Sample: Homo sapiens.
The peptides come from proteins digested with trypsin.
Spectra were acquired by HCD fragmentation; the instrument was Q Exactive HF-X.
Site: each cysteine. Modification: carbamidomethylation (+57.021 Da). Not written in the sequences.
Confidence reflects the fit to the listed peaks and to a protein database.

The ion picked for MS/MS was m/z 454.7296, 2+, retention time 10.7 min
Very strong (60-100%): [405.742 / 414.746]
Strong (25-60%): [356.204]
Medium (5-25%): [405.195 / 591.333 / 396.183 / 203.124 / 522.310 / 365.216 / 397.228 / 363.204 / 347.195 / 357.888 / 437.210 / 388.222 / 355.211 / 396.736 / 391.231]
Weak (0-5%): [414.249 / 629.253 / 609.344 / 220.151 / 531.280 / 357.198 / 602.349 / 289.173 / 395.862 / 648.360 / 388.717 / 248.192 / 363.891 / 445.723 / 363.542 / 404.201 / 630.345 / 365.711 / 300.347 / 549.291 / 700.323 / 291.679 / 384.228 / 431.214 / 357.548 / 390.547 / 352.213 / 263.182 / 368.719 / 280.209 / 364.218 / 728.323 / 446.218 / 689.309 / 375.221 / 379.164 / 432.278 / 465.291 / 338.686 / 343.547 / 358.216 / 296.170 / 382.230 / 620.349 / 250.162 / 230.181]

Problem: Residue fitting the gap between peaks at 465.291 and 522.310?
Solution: gap=57.019; residue=glycine (G); residue mass=57.021

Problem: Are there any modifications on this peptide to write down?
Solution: Yes. On the peptide: a heavy SILAC label on R2, phosphorylation on S3 and a heavy SILAC label on R8.

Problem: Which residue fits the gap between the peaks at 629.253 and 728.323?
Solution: A residue mass of 99.068, that of valine (V), matches the observed gap of 99.070.

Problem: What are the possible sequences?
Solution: GR(+6)S(ph)GGQVR(+6)
Probability: 0.99
Other candidates: n/a

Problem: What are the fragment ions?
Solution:
m/z 203.124: b2-NH3
m/z 220.151: b2
m/z 263.182: y2-NH3
m/z 280.209: y2
m/z 289.173: b3-H3PO4
m/z 296.170: y6-H3PO4²⁺
m/z 405.742: parent-H3PO4²⁺
m/z 445.723: parent-H2O²⁺
m/z 446.218: parent-NH3²⁺
m/z 465.291: y4
m/z 522.310: y5
m/z 531.280: b6-H3PO4
m/z 591.333: y6-H3PO4
m/z 629.253: b6
m/z 630.345: b7-H3PO4
m/z 689.309: y6
m/z 700.323: a7
m/z 728.323: b7

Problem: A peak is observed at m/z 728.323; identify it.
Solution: The signal at m/z 728.323 is annotated b7: the first 7 residues (GRSGGQV), charge 1+.

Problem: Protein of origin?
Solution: Nuclear cap-binding protein subunit 2 (NCBP2, P52298), residues 128 to 135.

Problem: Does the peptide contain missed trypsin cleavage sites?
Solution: No missed sites.